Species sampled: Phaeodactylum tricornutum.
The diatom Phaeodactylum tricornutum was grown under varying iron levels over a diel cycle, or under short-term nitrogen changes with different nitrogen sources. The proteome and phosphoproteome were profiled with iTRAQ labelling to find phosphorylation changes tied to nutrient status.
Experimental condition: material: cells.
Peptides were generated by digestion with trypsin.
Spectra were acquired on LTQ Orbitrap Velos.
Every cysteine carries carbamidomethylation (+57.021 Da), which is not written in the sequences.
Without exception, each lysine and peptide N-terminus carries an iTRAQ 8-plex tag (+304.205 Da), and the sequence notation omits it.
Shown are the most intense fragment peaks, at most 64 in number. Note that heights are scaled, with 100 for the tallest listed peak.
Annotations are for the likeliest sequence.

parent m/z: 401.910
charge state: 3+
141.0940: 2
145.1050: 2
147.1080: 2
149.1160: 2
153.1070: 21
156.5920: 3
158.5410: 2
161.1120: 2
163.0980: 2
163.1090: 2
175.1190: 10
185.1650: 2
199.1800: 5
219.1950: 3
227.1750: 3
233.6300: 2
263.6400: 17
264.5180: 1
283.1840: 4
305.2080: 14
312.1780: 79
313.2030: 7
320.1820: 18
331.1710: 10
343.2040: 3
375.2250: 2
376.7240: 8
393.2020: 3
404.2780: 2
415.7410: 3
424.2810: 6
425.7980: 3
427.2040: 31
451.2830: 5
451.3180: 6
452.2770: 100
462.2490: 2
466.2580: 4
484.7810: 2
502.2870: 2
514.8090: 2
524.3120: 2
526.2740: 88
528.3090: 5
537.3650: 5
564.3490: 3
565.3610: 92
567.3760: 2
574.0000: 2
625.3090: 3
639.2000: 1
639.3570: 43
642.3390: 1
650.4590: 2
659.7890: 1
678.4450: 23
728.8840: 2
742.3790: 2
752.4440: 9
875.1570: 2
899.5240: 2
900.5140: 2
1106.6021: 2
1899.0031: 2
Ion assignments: 175.12 y1, 312.18 y2, 156.59 y2²⁺, 427.20 y3, 526.27 y4, 263.64 y4²⁺, 639.36 y5, 320.18 y5²⁺, 752.44 y6, 376.72 y6²⁺, 452.28 b1, 565.36 b2, 678.45 b3, 424.28 a1, 537.37 a2, 650.46 a3, 199.18 int(LI-CO), 227.18 int(LI)
Peptide call: FLIVDHR
Chance of being right: 0.99
PTMs: only the fixed ones | Chemical formula: C49[13C]7H90N15[15N]O13 | Backbone bonds with an ion: 6 of 6 | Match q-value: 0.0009 | Precursor neutral mass: 1202.708 Da | Stretches of unproven order: none